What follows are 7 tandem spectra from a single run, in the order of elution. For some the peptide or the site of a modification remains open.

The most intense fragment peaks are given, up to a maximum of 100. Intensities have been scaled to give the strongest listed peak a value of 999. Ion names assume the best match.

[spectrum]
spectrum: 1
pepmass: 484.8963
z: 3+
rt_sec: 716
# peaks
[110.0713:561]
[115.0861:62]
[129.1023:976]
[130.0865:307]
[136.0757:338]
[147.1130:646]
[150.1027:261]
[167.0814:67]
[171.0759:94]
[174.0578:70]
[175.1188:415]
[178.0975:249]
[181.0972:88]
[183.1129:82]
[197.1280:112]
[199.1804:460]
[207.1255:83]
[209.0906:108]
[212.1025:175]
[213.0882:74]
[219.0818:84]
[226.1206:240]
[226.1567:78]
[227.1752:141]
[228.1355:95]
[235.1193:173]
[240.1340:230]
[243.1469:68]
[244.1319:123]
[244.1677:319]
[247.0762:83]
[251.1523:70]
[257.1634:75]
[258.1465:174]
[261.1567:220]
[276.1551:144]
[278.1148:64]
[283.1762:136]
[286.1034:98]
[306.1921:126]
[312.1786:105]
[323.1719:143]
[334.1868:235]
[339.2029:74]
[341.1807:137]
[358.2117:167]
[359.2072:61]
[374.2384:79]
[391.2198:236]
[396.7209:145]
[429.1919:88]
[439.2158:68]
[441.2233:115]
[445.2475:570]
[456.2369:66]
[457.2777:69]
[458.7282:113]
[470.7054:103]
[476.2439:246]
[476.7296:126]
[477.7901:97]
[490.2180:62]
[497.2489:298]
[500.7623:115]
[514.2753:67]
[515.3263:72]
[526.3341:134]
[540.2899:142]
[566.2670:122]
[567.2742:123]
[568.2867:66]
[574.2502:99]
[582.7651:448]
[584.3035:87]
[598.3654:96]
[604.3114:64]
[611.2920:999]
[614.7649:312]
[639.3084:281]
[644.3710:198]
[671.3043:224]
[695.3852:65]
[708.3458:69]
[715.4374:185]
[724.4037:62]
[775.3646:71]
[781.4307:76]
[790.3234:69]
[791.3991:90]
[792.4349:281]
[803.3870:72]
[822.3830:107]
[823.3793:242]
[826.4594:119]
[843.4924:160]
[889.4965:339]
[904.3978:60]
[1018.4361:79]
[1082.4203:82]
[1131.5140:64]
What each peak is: y1 147.1130, y2 276.1551, y4 567.2742, b5 671.3043, y1-18 129.1023, y1-17 130.0865, y2-18 258.1465, Imm-H 110.0713, Imm-Y 136.0757
Proposed peptide: LQEYHSQYQEK - very weak / KGATC[Carbamidomethyl]INDVN[Deamidated]GFR - very weak
Observed mass: 1451.667 Da

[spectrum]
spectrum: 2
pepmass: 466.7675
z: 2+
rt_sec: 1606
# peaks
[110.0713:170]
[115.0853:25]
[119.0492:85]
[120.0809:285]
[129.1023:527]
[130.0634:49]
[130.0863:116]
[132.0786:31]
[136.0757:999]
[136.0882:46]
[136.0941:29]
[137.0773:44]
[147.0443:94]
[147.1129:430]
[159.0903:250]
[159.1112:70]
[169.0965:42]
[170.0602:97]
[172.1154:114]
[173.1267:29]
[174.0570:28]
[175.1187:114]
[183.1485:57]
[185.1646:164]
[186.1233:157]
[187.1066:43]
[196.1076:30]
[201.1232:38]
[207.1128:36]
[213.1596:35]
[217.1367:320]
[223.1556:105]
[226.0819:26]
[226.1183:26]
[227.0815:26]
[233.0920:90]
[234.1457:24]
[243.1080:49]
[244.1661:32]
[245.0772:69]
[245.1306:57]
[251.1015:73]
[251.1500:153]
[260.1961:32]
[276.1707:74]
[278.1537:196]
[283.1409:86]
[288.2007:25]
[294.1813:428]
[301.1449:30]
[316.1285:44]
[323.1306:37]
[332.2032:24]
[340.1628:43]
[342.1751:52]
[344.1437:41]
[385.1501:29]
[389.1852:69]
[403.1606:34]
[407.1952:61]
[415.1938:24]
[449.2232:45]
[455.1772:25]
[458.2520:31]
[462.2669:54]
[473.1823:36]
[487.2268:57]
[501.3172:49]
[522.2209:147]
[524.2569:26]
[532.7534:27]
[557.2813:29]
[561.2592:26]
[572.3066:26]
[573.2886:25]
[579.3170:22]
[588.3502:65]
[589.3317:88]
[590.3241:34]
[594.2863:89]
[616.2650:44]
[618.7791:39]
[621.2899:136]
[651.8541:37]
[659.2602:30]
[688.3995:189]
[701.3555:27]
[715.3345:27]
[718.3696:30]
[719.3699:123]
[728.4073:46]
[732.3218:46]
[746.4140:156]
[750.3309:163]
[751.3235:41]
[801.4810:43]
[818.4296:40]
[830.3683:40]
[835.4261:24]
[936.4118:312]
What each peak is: y1 147.1129, y2 234.1457, y5 589.3317, y6 688.3995, y7 801.4810, b2 245.1306, b4 458.2520, y1-18 129.1023, y1-17 130.0863, y5-17 572.3066, a2 217.1367
Proposed peptide: MIVNQLSK - strong
Mods: none
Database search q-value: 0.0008
From protein: Junction plakoglobin (JUP, Q8SPJ1)
Position in protein: 164-171
Organism: Bos taurus
Observed mass: 931.520 Da

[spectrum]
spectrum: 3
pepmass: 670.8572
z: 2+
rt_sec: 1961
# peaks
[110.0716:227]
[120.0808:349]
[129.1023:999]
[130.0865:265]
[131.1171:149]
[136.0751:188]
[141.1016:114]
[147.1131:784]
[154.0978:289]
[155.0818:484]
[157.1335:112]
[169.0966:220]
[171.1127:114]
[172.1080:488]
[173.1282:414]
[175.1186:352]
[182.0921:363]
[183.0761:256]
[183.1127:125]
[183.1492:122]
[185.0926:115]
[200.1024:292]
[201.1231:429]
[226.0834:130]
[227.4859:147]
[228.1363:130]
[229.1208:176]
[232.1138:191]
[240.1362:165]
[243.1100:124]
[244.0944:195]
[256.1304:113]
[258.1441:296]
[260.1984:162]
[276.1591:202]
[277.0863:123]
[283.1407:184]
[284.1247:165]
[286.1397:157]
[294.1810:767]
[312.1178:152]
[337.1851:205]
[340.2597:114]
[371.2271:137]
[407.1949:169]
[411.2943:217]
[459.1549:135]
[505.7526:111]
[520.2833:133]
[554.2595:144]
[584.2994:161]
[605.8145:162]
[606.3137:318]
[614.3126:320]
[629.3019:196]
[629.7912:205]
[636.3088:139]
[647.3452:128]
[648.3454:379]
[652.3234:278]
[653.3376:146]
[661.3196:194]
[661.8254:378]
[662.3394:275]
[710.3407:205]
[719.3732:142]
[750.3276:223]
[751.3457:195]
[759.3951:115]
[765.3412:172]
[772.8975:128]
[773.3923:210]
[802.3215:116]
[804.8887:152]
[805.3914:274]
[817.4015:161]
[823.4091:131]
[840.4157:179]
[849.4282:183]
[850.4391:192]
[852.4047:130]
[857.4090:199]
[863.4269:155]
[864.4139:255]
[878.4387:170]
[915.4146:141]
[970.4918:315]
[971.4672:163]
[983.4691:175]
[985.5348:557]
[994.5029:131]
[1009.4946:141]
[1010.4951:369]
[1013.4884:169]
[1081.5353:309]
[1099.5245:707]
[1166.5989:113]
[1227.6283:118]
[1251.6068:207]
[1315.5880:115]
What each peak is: y1 147.1131, y2 260.1984, y6 710.3407, y7 857.4090, y8 970.4918, y9 1099.5245, y10 1227.6283, y10^2 614.3126, b3 371.2271, b8 994.5029, b9 1081.5353, y1-18 129.1023, y1-17 130.0865, y10-17^2 605.8145, prec-17^2 662.3394, Imm-F 120.0808
Proposed peptide: IKELFPEDSLK plus a sodium ion in place of a proton (+21.982 Da), site not determined - strong
Observed mass: 1339.700 Da

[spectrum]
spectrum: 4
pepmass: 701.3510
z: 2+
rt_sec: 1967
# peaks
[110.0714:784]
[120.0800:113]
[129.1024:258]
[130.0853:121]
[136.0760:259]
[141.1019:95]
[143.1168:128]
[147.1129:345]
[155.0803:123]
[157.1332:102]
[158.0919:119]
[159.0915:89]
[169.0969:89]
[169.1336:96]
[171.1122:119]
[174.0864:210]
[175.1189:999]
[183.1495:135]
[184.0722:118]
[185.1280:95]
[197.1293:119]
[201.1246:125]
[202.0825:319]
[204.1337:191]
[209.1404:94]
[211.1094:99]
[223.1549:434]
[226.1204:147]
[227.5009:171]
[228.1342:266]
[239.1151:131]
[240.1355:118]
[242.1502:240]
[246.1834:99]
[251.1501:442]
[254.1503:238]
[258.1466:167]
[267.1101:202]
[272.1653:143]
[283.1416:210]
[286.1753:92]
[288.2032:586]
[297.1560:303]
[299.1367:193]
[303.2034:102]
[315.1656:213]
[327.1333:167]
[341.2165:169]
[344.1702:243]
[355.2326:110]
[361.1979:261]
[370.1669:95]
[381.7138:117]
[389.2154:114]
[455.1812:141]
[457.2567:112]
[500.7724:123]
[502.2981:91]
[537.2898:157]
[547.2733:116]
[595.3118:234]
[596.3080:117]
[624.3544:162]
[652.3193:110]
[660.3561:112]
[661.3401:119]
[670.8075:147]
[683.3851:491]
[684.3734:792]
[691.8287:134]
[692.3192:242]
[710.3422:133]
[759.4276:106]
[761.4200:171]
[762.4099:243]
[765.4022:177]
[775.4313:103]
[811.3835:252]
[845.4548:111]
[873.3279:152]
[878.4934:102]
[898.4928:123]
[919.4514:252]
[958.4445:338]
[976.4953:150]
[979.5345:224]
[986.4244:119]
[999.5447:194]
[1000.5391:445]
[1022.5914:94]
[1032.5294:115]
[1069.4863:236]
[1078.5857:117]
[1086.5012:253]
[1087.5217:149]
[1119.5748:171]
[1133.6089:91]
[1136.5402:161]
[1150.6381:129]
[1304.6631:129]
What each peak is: y1 147.1129, y2 204.1337, y3 303.2034, y5 547.2733, y6 660.3561, y7 759.4276, y8 919.4514, y9 1032.5294, y10 1119.5748, y12 1304.6631, b2 155.0803, b3 283.1416, b4 370.1669, y1-18 129.1024, y1-17 130.0853, y3-17 286.1753
Proposed peptide: PGQSIC[Carbamidomethyl]VIDEVGK - strong
Mods: carbamidomethylation on C6
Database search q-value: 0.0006
From protein: Cancer-related nucleoside-triphosphatase homolog (NTPCR, Q1LZ78)
Position in protein: 105-117
Organism: Bos taurus
Observed mass: 1400.687 Da

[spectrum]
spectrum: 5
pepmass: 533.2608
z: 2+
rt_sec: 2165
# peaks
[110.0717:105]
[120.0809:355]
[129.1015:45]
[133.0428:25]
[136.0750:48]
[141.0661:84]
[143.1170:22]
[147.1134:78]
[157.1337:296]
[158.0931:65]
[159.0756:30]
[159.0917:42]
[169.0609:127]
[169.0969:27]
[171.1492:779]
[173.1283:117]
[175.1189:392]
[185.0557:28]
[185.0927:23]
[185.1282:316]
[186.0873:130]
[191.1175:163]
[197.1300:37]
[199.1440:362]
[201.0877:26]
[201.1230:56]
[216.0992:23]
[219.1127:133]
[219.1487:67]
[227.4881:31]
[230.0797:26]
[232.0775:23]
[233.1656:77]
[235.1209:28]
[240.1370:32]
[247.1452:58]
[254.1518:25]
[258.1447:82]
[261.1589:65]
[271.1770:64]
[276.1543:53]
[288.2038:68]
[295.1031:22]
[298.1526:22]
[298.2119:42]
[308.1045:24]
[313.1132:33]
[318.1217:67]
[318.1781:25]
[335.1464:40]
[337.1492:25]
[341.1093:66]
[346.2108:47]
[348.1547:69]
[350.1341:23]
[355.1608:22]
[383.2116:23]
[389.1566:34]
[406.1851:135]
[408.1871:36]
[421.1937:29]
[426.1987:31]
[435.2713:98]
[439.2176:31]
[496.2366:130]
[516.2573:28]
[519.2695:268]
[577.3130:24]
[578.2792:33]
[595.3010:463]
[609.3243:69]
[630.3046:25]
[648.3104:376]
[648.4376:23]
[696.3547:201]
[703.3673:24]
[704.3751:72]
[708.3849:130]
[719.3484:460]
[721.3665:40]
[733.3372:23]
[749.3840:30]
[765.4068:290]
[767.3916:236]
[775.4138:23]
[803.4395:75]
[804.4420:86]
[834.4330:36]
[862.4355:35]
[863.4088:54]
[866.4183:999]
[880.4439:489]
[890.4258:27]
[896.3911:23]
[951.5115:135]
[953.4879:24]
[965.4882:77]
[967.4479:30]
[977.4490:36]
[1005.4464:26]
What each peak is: y1 175.1189, y2 288.2038, y3 435.2713, y4 595.3010, y4^2 298.1526, y5 708.3849, y6 765.4068, y6^2 383.2116, b2 186.0873, y2-17 271.1770, y4-17 578.2792, y7-17 863.4088, y8-17 977.4490, b2-17 169.0609, b4-17 341.1093, a2 158.0931, internal-IC[Carbamidomethyl]F 421.1937, Imm-F 120.0809, Imm-C(cam) 133.0428
Proposed peptide: ANN[Deamidated]GIC[Carbamidomethyl]FLR - very strong
Mods: deamidation on N3 and carbamidomethylation on C6
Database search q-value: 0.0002
From protein: Glutamine--tRNA ligase (QARS1, Q3MHH4)
Position in protein: 293-301
Organism: Bos taurus
Observed mass: 1064.507 Da

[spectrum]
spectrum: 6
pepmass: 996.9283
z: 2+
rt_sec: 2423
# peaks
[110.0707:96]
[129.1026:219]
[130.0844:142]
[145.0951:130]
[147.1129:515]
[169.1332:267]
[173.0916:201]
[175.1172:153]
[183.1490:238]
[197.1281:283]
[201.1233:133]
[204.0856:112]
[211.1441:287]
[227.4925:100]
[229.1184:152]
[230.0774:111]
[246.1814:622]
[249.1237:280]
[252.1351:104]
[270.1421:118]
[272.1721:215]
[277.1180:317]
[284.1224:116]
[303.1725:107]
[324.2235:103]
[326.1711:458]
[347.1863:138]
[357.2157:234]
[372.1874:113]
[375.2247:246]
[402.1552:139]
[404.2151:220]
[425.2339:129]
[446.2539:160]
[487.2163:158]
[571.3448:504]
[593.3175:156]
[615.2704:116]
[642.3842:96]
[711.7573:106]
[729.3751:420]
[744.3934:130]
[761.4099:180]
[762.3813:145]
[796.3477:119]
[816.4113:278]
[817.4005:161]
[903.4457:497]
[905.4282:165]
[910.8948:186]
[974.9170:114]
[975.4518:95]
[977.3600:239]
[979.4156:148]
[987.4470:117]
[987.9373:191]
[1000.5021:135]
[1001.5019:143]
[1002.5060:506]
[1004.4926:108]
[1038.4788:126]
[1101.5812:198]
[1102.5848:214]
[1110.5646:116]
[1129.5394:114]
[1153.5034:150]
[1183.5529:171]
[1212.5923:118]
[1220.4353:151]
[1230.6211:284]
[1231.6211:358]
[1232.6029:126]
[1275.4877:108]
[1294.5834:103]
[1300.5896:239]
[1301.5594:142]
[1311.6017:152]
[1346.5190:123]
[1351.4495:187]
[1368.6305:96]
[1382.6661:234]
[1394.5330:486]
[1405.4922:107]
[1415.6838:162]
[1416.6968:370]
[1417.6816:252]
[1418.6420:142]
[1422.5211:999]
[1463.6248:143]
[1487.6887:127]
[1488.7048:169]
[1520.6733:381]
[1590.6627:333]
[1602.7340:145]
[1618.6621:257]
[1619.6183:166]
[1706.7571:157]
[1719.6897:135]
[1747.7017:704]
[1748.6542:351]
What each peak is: y1 147.1129, y2 246.1814, y3 375.2247, y5 571.3448, y6 642.3842, y10 1153.5034, y11 1300.5896, y12 1463.6248, y13 1520.6733, y14^2 796.3477, y15 1706.7571, y16^2 910.8948, b2 173.0916, b4 402.1552, b9 977.3600, b11 1220.4353, b13 1422.5211, b15 1618.6621, b16 1747.7017, y1-18 129.1026, y1-17 130.0844, y3-18 357.2157, b13-17 1405.4922, a2 145.0951, a13 1394.5330, a16 1719.6897, prec-18^2 987.9373, internal-PVE 326.1711
Proposed peptide: TANDAGYFDNEMAPVEVK + a sodium ion in place of a proton (+21.982 Da) (site open) - strong
From protein: 3-ketoacyl-CoA thiolase, mitochondrial (ACAA2, Q3T0R7)
Position in protein: 192-209
Organism: Bos taurus
Observed mass: 1991.842 Da

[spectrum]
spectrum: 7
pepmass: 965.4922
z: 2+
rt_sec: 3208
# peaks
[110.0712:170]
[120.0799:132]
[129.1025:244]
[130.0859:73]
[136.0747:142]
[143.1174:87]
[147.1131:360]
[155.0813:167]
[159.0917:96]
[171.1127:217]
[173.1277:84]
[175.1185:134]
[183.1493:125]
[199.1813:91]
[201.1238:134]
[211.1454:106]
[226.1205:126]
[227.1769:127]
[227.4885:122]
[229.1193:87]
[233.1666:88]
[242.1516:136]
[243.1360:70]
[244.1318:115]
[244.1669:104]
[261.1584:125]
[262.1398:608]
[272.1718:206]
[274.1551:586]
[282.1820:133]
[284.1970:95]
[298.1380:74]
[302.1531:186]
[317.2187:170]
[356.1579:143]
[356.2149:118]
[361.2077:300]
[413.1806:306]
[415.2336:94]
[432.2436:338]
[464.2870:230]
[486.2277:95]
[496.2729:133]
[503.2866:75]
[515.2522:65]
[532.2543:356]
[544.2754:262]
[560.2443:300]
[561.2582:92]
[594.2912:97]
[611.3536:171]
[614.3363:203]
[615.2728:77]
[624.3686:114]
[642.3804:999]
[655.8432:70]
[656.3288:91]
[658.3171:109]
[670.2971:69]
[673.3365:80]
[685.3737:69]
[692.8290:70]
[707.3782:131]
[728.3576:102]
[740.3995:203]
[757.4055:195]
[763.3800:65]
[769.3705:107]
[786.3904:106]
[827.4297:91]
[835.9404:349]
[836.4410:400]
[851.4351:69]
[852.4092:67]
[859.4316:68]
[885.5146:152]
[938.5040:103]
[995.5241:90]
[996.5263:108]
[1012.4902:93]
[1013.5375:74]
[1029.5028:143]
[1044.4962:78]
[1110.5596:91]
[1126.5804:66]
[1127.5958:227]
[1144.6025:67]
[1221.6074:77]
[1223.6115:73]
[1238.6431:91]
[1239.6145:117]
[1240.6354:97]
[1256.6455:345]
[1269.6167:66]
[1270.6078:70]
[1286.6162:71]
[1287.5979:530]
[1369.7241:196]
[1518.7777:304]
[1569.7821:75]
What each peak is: nothing assigned
Proposed peptide: unidentified
Observed mass: 1928.970 Da

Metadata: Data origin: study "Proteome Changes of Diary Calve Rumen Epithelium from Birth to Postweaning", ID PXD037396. Origin (species): Bos taurus. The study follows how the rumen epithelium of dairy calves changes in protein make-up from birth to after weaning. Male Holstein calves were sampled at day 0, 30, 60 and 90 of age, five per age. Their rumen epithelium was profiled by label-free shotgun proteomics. Sample details: strain: Holstein; material: rumen epithelium. For digestion, trypsin was used. Spectra from Q Exactive HF, fragmentation method HCD.